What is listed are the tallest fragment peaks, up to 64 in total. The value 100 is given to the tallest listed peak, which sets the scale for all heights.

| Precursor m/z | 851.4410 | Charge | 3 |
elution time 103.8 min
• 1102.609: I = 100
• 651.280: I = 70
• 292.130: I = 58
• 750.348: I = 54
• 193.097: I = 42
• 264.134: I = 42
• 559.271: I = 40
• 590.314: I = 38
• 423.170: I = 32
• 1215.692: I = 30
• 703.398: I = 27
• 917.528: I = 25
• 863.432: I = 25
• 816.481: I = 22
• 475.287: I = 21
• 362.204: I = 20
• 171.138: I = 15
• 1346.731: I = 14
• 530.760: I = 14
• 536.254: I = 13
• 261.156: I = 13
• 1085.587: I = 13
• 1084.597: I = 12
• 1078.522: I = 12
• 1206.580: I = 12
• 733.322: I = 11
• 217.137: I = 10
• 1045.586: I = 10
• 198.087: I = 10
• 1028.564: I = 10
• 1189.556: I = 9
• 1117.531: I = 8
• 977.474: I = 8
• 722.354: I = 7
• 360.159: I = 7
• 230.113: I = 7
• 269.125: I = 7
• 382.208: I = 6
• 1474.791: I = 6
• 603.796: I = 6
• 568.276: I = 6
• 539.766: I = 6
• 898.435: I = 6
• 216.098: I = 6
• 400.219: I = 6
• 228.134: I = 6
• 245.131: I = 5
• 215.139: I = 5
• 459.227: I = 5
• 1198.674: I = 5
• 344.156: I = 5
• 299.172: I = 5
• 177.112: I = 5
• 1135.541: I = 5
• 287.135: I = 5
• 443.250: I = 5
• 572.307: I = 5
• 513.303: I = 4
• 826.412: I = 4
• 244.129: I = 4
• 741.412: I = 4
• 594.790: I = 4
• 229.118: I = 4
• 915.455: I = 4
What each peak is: 193.097 -> a1, 198.087 -> int NT-H2O, 215.139 -> int TL, 216.098 -> int NT, 217.137 -> int ML-CO, 228.134 -> int LN, 229.118 -> int LD, 230.113 -> int QT, 244.129 -> y2-NH3, 245.131 -> int ML, 261.156 -> y2, 264.134 -> a2, 269.125 -> int GQT-H2O, 287.135 -> int GQT, 292.130 -> b2, 299.172 -> int IGQ, 344.156 -> int NTGA, 360.159 -> int MLD, 362.204 -> y3, 400.219 -> int IGQT, 423.170 -> b3, 443.250 -> int TLID, 459.227 -> int MLDV, 475.287 -> y4, 536.254 -> b4, 572.307 -> y5-H2O, 590.314 -> y5, 651.280 -> b5, 703.398 -> y6, 722.354 -> a6, 750.348 -> b6, 816.481 -> y7, 863.432 -> b7, 917.528 -> y8, 977.474 -> b8, 1028.564 -> y9-NH3, 1045.586 -> y9, 1078.522 -> b9, 1084.597 -> y10-H2O, 1085.587 -> y10-NH3, 1102.609 -> y10, 1117.531 -> b10-H2O, 1135.541 -> b10, 1189.556 -> b11-NH3, 1198.674 -> y11-NH3, 1206.580 -> b11, 1215.692 -> y11, 1346.731 -> y12, 1474.791 -> y14
Interpretation: (+57.02)-YAMLDVLNTGAMIGQTLIDLTNK
P(correct): 0.70
Neutral mass: 2551.301 Da

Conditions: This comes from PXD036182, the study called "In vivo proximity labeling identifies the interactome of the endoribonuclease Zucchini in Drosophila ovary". The sample originates from Drosophila melanogaster. Sample details: material: ovary; genotype: transgenic Zucchini-TurboID; treatment: bait: Zucchini-TurboID; extract: streptavidin-enriched biotinylated peptides. Proteins were digested with trypsin. The instrument in this experiment was Orbitrap Eclipse; ions were fragmented by HCD.